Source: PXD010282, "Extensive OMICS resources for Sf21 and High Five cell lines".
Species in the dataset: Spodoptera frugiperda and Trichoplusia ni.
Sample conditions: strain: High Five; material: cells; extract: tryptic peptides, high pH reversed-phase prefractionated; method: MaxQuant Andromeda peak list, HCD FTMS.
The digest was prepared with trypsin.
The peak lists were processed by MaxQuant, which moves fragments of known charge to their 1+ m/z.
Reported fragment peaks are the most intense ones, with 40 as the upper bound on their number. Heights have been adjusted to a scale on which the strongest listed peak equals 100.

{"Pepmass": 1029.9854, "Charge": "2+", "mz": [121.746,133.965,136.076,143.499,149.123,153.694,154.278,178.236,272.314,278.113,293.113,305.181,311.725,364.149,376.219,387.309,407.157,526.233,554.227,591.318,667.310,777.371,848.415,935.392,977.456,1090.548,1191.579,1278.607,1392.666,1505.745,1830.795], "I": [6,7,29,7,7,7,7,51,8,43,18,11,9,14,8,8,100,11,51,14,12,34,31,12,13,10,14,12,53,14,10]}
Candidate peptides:
  [+43.0058]-AYEFINSTLEAGEQSASAK (good, 85%)
Chemical formula: C88H135N23O34 | Precursor error: +1.0 ppm | Explained intensity: 76% | Bonds covered: 13 of 18 | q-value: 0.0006 | Organism: Trichoplusia ni | Precursor neutral mass: 2057.956 Da | Order not fixed by the main ion series: A1-Y2, G12-E13, Q14-S15, S17-K19
Assigned peaks: 136.076 -> imm(Y); 278.113 -> b2; 293.113 -> int. YE; 305.181 -> y3; 376.219 -> y4; 407.157 -> b3; 526.233 -> a4; 554.227 -> b4; 591.318 -> y6; 667.310 -> b5; 777.371 -> y8; 848.415 -> y9; 977.456 -> y10; 1090.548 -> y11; 1191.579 -> y12; 1278.607 -> y13; 1392.666 -> y14; 1505.745 -> y15